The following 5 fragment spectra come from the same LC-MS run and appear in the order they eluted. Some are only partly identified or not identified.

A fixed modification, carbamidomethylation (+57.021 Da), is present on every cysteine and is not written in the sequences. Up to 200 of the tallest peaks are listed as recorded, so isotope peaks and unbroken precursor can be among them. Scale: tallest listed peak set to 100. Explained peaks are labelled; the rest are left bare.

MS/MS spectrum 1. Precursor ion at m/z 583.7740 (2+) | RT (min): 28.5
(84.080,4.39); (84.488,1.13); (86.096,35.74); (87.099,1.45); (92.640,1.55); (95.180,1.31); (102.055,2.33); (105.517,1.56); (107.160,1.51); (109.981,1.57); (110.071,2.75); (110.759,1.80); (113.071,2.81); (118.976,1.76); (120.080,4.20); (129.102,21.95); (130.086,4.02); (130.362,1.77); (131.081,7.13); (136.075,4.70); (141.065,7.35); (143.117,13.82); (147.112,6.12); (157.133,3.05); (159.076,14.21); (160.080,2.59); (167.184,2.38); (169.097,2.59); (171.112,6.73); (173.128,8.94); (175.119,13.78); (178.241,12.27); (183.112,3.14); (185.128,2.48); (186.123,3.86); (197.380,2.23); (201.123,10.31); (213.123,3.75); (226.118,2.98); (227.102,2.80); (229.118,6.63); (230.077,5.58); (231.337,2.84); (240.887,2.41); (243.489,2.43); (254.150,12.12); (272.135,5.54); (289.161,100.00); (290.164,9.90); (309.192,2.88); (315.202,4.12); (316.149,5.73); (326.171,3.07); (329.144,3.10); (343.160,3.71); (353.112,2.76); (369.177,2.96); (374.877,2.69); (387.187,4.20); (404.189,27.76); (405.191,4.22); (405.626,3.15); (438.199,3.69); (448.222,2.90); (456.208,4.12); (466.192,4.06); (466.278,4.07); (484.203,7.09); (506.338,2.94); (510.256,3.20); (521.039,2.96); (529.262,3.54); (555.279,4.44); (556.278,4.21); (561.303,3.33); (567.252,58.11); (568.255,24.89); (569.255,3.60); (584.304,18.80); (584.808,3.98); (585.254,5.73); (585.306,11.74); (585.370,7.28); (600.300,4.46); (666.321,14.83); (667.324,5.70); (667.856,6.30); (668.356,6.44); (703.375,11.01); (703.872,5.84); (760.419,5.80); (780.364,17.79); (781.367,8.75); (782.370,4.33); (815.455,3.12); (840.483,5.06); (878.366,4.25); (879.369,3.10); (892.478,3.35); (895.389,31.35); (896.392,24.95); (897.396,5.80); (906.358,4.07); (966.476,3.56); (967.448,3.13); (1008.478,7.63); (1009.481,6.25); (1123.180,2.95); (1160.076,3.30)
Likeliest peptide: unidentified

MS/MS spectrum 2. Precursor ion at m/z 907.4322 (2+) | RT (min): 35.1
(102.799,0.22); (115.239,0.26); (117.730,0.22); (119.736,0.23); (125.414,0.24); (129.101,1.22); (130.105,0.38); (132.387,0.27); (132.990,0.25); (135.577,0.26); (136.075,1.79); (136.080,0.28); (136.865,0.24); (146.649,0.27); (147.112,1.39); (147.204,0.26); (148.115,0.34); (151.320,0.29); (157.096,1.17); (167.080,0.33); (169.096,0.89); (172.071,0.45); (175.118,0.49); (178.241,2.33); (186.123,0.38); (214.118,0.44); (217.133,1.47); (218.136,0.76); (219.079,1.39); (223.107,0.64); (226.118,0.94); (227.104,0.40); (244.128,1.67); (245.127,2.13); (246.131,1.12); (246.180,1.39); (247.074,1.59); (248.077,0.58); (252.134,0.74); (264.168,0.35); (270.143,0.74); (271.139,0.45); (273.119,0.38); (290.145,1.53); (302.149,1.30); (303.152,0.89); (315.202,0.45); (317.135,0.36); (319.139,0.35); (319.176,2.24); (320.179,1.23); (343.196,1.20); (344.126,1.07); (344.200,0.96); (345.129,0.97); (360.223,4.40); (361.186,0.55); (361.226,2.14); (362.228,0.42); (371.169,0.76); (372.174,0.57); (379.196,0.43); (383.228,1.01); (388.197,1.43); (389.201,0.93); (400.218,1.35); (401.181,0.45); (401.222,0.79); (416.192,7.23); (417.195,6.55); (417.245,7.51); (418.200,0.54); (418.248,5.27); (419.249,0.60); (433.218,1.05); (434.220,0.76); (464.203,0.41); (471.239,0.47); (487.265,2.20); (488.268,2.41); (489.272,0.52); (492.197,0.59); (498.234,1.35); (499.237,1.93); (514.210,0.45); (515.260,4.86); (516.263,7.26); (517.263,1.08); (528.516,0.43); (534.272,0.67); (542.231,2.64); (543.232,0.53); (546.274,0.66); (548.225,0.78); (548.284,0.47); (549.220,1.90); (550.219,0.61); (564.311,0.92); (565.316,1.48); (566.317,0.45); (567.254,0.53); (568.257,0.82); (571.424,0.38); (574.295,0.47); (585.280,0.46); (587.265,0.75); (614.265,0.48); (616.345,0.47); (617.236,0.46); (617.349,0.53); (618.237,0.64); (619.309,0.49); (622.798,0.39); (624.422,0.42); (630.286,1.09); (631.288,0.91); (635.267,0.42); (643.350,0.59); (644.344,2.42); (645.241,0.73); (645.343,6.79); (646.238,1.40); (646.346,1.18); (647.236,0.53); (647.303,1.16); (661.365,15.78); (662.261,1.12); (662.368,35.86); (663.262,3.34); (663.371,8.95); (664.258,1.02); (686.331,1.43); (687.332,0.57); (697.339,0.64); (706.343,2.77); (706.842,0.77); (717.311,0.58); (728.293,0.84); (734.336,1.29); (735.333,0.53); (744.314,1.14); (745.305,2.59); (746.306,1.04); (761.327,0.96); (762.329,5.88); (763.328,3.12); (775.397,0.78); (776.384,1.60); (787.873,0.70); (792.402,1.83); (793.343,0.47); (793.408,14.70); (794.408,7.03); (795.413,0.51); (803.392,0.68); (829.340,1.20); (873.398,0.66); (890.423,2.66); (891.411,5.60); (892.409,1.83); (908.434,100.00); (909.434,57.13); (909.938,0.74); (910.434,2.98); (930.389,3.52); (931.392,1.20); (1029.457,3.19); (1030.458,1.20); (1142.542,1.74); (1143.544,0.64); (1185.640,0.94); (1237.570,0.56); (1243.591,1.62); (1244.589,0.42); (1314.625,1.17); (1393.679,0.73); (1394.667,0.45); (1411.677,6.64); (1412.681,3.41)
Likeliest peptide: no reliable match

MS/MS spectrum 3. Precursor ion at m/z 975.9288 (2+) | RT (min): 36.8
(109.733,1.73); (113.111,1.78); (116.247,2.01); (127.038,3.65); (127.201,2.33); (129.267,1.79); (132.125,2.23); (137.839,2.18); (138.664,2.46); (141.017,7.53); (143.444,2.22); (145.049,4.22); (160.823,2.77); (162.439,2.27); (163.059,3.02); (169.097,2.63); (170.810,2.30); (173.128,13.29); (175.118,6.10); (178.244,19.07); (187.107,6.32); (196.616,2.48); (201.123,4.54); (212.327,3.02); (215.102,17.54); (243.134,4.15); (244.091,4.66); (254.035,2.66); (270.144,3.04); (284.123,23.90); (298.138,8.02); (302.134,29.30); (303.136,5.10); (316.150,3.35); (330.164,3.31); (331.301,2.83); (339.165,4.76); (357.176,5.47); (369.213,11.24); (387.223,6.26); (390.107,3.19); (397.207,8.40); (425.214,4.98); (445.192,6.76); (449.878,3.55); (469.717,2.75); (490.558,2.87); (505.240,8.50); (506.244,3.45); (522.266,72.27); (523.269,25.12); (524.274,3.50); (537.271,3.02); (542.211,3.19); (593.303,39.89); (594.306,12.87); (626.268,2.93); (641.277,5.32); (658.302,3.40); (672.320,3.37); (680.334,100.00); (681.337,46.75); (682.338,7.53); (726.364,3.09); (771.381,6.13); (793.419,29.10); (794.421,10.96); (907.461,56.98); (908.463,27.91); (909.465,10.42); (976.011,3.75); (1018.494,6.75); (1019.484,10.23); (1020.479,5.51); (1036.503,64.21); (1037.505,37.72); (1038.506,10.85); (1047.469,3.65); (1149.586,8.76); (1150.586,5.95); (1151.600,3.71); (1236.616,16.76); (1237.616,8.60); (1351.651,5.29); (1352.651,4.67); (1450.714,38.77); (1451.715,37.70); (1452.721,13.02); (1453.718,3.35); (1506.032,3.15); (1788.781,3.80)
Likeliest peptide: unassigned

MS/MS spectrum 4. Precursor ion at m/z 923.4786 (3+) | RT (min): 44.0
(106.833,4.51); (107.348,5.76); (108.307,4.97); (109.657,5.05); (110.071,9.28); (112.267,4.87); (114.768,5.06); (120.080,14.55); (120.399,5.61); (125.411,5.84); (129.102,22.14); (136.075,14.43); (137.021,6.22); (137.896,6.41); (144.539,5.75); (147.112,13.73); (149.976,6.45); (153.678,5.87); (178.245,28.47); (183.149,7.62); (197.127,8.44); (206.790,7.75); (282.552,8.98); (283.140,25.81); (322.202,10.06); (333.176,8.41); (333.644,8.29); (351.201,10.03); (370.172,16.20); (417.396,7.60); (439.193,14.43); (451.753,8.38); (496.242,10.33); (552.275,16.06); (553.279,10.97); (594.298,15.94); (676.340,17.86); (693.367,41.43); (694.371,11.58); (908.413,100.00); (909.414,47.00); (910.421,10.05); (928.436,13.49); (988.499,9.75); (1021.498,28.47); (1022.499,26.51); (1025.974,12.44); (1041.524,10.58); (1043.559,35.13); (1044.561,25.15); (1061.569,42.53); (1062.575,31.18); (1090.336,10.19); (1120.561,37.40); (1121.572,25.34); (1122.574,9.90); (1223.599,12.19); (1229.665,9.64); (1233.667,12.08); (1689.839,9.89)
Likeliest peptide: unidentified

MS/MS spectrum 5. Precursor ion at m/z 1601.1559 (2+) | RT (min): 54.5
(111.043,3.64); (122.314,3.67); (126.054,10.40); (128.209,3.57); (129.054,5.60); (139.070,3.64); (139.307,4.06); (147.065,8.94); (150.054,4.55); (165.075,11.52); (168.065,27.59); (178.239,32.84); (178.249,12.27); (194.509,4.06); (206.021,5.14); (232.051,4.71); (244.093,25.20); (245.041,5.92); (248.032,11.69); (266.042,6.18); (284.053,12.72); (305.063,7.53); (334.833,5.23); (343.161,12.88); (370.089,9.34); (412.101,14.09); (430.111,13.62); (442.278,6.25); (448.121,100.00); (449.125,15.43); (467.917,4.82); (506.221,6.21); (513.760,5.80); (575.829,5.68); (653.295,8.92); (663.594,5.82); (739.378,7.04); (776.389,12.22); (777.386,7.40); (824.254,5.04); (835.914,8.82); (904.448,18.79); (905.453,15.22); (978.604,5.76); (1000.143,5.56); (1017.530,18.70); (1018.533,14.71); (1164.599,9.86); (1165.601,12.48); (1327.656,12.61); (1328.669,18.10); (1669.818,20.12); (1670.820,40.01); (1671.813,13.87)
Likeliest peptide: unidentified

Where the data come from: The sample under study is from Prevotella intermedia ATCC 25611 = DSM 20706. Anaerobic culture 24 h; membrane, vesicle and culture fluid fractions; partial TFMS deglycosylation; SDS-PAGE into 12 gel segments, in-gel trypsin digestion; nanoLC-MS/MS on Orbitrap Fusion Lumos with FAIMS (-25/-45 V), HCD and targeted CID. The digesting enzyme was trypsin. Mass spectrometer: Orbitrap Fusion Lumos. Fragmentation method: HCD.